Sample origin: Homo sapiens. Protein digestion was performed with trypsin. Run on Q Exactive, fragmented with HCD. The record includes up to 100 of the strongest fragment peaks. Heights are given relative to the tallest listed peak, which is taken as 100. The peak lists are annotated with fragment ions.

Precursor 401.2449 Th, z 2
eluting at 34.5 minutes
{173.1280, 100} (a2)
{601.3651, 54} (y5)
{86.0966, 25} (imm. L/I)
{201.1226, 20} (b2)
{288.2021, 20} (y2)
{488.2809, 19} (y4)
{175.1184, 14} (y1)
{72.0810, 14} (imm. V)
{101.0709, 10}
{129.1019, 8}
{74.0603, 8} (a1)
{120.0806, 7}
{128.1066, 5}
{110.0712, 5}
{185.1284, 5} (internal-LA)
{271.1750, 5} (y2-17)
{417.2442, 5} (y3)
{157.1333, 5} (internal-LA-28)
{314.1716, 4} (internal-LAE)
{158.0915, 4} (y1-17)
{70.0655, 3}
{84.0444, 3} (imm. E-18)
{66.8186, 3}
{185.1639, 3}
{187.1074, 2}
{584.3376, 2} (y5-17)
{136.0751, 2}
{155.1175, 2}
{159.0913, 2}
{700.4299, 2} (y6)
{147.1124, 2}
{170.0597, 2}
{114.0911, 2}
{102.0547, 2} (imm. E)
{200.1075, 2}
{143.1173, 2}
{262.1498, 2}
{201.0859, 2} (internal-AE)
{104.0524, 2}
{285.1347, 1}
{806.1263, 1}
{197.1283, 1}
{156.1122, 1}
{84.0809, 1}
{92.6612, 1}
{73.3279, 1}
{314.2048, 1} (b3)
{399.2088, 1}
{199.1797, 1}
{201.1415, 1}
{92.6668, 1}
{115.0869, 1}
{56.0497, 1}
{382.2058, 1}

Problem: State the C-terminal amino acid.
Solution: Arginine, i.e. R.

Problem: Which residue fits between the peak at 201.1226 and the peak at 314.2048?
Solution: The distance between the peaks is 113.0822, which fits the residue mass of leucine or isoleucine (L/I), 113.0841.

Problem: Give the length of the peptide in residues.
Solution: Residues: 7.

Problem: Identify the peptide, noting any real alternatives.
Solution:
1. TVLAELR: 0.99

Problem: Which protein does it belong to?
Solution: Mucin-5AC (MUC5AC, P98088), residues 470 to 476; it is shared, with other genes numbering 1.